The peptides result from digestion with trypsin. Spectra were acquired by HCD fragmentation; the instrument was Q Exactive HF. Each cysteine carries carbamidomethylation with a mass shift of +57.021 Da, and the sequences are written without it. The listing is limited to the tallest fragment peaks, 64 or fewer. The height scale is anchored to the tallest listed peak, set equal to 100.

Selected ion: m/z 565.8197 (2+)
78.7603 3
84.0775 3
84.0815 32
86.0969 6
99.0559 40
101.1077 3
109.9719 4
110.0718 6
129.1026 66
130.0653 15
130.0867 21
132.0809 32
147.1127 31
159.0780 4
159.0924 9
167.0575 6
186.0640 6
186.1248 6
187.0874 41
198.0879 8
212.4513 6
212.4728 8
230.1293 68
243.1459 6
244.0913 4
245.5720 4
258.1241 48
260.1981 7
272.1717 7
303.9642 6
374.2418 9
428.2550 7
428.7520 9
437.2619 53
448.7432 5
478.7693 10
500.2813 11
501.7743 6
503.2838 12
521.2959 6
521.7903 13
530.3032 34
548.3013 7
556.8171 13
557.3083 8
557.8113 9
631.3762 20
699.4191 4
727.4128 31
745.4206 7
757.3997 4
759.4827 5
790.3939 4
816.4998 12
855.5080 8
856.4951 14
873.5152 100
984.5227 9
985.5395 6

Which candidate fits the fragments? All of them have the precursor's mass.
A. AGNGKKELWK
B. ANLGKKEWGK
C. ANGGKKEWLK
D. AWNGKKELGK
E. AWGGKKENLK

Choose E, AWGGKKENLK. Matched b and y ions stand at 3 for A, 3 for B, 4 for C, 7 for D and 13 for E.

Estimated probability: 0.99
Peak identities:
m/z 84.08: immonium K-NH3
m/z 86.10: immonium L/I
m/z 101.11: immonium K
m/z 129.10: y1-H2O
m/z 130.09: y1-NH3
m/z 147.11: y1
m/z 159.09: immonium W
m/z 186.12: int(GK)
m/z 230.13: a2
m/z 243.15: int(GGK)
m/z 244.09: int(EN)
m/z 258.12: b2
m/z 260.20: y2
m/z 374.24: y3
m/z 428.26: y8-H2O++
m/z 428.75: y8-NH3++
m/z 437.26: y8++
m/z 500.28: int(KKEN)
m/z 503.28: y4
m/z 521.30: y9-H2O++
m/z 521.79: y9-NH3++
m/z 530.30: y9++
m/z 556.82: precursor-H2O++
m/z 557.31: precursor-NH3++
m/z 557.81: precursor-NH3++ M+1
m/z 631.38: y5
m/z 757.40: b7
m/z 759.48: y6
m/z 816.50: y7
m/z 855.51: y8-H2O
m/z 856.50: y8-NH3
m/z 873.52: y8
m/z 984.52: b9